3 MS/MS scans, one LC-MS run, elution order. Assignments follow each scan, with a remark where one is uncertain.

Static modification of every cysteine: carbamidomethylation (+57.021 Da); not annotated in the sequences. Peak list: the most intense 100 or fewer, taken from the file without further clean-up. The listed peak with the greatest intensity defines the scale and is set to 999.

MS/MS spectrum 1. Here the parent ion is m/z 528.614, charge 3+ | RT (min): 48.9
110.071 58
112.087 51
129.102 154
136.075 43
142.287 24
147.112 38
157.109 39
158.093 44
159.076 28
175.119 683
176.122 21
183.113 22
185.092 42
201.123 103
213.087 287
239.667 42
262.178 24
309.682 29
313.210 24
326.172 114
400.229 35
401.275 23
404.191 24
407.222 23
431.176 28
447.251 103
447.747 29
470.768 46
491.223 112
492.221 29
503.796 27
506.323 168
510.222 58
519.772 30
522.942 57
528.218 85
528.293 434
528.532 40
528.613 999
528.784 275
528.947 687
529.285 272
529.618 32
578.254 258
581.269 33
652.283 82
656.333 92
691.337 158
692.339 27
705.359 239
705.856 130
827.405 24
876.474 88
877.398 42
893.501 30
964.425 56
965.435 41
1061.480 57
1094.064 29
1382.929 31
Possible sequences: unidentified

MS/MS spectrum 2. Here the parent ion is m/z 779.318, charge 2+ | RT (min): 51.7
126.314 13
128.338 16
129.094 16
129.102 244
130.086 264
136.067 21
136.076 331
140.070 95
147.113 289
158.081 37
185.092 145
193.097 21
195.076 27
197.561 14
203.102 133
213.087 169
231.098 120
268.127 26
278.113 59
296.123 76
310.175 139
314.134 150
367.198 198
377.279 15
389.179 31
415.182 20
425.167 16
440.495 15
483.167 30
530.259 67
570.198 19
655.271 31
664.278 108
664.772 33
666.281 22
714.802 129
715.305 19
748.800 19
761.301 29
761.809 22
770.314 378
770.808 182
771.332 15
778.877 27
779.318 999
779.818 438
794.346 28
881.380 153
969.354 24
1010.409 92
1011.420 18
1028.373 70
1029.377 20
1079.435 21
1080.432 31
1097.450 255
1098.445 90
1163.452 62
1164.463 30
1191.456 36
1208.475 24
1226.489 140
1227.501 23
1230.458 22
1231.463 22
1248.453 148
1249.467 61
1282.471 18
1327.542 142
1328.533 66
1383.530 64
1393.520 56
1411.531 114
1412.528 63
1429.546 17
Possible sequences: no confident match

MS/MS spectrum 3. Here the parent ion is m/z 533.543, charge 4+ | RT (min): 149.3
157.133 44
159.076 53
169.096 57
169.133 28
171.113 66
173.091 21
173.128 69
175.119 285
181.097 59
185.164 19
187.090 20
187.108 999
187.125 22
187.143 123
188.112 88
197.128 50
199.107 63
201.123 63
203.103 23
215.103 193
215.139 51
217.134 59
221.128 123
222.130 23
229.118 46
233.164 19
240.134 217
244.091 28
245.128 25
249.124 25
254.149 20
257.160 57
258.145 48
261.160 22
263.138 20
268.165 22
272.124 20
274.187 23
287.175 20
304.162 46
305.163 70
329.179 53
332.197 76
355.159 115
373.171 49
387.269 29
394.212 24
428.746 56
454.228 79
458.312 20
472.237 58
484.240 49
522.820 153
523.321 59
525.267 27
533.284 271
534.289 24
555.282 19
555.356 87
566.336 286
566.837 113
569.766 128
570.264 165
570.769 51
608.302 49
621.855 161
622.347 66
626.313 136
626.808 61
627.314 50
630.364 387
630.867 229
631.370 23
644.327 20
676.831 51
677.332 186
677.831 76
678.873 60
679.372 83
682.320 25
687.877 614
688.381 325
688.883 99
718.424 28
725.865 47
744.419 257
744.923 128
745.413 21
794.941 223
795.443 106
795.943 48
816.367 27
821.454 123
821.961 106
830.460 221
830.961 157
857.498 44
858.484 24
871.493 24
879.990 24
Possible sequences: unidentified

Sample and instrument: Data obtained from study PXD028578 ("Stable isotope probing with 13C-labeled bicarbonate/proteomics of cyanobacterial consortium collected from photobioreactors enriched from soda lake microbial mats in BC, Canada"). The sample was obtained from Phormidium sp. OSCR. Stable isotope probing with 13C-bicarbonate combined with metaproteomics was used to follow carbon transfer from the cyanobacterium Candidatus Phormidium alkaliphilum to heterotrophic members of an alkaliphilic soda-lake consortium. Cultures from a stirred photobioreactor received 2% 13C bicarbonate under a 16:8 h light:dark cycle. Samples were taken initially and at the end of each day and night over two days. The sample: material: cell pellet; treatment: 13C-bicarbonate (2% 13C); setting: stirred photobioreactor, 16:8 h light:dark. Peptides were produced with trypsin as the protease. Spectra from Q Exactive, fragmentation method HCD.